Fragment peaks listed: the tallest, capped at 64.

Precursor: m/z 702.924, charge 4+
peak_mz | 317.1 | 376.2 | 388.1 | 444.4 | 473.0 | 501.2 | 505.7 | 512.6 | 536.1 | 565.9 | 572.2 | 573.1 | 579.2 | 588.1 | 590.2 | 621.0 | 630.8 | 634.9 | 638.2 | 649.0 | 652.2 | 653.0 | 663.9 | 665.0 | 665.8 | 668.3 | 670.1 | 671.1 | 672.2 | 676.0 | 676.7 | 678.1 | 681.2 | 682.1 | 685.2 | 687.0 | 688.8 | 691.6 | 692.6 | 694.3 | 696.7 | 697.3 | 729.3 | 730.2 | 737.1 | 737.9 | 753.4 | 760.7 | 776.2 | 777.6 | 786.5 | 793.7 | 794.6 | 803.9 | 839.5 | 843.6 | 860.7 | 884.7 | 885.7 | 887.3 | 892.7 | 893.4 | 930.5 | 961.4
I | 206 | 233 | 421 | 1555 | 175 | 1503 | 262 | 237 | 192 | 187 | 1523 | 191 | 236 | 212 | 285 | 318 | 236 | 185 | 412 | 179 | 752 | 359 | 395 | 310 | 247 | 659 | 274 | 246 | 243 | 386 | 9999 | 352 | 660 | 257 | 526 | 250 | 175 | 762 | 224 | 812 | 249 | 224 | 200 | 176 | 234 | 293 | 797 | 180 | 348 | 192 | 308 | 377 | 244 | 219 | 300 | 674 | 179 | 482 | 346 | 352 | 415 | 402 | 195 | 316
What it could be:
- [TMT6plex]-GVDRTPYLGDVAIVVHPGK[TMT6plex]K[TMT6plex] [98%]
Mods: a TMT 6/10/11-plex tag on the N-terminus, a TMT 6/10/11-plex tag on K19 and a TMT 6/10/11-plex tag on K20 | Molecular formula: C120[13C]12H217N30[15N]3O33 | Monoisotopic mass: 2807.6630 Da | Bonds covered: 4 of 19 | From protein: Dihydropyrimidinase-related protein 5 (Dpysl5, Q9EQF6) | Protein positions: 486-505 | Protein's organism: Mus musculus | Order not fixed by the main ion series: G1-D3, R4-L8, G9-H16, P17-K19
Annotation: 444.4 y4++, 501.2 b3+, 839.5 y12++, 376.2 y1+

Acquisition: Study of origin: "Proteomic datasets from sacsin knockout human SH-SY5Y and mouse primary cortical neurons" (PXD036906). Taxonomy: Mus musculus. Peptides were generated by digestion with trypsin. Peptide fragmentation: CID. Expect fragment mass errors of up to 0.5 m/z.